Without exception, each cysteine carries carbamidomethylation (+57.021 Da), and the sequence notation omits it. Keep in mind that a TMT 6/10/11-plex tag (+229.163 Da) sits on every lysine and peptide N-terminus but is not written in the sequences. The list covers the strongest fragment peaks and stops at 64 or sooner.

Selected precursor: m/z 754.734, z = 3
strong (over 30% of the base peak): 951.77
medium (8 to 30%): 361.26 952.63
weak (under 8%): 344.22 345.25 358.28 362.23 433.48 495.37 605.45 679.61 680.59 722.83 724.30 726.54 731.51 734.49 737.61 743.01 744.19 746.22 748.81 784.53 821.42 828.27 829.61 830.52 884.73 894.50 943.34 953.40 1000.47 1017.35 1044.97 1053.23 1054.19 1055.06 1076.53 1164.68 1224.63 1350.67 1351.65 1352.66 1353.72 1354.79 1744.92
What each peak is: 361.26: y2, 884.73: y12^2+, 829.61: b10^2+, 951.77: b12^2+, 1044.97: b13^2+, 362.23: y2 isotope
What it could be:
* QHLASIYEKEEDWR (0.99)
Mods: only the fixed ones
Chemical formula: C96[13C]8H158N24[15N]2O30
Theoretical neutral mass: 2261.1846 Da
Bond coverage: 4 of 13
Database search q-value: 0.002
Species: Homo sapiens
Neutral mass: 2261.180 Da

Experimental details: Source organism: Homo sapiens. Cleaved with trypsin. Spectra were acquired by CID fragmentation; the instrument was Orbitrap Fusion Lumos. Fragments were measured at unit resolution, so match them within 0.5 m/z.